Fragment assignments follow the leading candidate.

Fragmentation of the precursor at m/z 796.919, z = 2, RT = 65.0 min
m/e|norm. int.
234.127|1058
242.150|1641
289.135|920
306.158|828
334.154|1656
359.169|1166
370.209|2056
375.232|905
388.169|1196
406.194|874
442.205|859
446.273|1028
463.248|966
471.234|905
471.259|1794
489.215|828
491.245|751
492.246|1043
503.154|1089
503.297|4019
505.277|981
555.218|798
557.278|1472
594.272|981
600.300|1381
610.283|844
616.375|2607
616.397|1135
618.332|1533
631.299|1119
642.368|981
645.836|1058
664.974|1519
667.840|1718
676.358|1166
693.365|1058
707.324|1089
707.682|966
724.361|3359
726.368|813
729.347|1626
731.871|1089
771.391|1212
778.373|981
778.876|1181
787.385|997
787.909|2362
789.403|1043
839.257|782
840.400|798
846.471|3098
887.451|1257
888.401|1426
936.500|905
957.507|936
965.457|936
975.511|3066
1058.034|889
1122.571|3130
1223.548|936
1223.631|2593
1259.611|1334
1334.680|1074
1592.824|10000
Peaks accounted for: 242.150 -> b_2; 370.209 -> b_3; 375.232 -> y_3; 446.273 -> y_4; 471.259 -> b_4; 503.297 -> y_5; 616.375 -> y_6; 618.332 -> b_5; 667.840 -> y_12-NH3 2+; 676.358 -> y_12 2+; 729.347 -> b_6-H2O; 731.871 -> y_13-NH3 2+; 787.909 -> precursor-H2O 2+; 846.471 -> y_8; 957.507 -> y_9-H2O; 975.511 -> y_9; 1122.571 -> y_10; 1223.631 -> y_11; 1334.680 -> y_12-NH3; 1592.824 -> precursor
Best hit: LQQTFETELGASLR [99%]
Mods: none | Elemental formula: C69H113N19O24 | Intensity explained: 50% | Protein: Phenylalanine--tRNA ligase beta subunit (pheT, A0A1M5SIL1) | Protein positions: 793-806 | Taxon: Flavobacterium johnsoniae | Measured neutral mass: 1591.823 Da | Order taken from the database: L1-Q2, T7-E8, S12-R14

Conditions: Derived from Flavobacterium johnsoniae. Recorded for this sample: medium: CYE medium. Peptides were produced with trypsin as the protease. Tandem mass spectra were obtained on timsTOF Pro.